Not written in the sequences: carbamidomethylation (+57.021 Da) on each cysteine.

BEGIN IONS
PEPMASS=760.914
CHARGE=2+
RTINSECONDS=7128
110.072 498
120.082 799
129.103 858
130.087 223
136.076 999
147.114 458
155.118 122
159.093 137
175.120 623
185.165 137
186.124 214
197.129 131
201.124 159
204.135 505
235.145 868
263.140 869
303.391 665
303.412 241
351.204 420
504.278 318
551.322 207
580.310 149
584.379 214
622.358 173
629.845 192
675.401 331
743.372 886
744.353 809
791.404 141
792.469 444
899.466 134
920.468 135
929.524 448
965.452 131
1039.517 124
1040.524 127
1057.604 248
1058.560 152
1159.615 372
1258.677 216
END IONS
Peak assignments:
y1 147.11
y2 204.14
y3 351.20
y5 551.32
y6 622.36
y8 792.47
y9 929.52
y10 1058.56
y11 1159.62
y11 2+ 580.31
y12 1258.68
y12 2+ 629.85
b2 263.14
b8 899.47
y1-H2O 129.10
y1-NH3 130.09
y2-H2O 186.12
b10-H2O 1039.52
a2 235.15
internal VT 201.12
immonium H 110.07
immonium F 120.08
immonium Y 136.08
b10-H2O 13C 1040.52
First choice: YVVTEHGIASLFGK (99%)
PTMs: none | Elemental formula: C71H109N17O20 | Monoisotopic mass: 1519.8035 Da | Neutral mass: 1519.813 Da

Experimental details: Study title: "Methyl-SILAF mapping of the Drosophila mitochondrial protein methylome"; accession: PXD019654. organism=Drosophila melanogaster. Proteins were cut into peptides with trypsin. Fragmentation type: HCD.